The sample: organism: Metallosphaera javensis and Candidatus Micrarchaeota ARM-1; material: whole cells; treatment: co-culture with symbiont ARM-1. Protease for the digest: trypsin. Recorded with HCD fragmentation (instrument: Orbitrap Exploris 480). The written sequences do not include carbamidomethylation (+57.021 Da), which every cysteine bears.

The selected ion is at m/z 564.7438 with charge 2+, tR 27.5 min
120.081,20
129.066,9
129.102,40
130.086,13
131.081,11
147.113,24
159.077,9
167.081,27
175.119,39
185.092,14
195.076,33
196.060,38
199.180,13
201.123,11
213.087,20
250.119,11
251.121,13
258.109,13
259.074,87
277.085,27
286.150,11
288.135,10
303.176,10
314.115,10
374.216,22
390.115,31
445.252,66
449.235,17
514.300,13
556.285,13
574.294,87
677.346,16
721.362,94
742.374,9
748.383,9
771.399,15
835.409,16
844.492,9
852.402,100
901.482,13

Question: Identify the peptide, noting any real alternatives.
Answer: EM(ox)MFEAAQR [almost certain, 99%]

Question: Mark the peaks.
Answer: y(1) = 175.12; y(2) = 303.18; y(3) = 374.22; y(4) = 445.25; y(5) = 574.29; y(6) = 721.36; y(7) = 852.40; b(2) = 277.09; y(2)-17 = 286.15; y(5)-18 = 556.29; b(2)-64 = 213.09; b(2)-18 = 259.07; b(3)-18 = 390.12; imm(F) = 120.08

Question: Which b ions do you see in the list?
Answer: b2.

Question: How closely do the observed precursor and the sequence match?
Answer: Compared with the calculated m/z (564.7443), the error amounts to -0.8 ppm.

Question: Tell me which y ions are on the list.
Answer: y1, y2, y3, y4, y5, y6 and y7.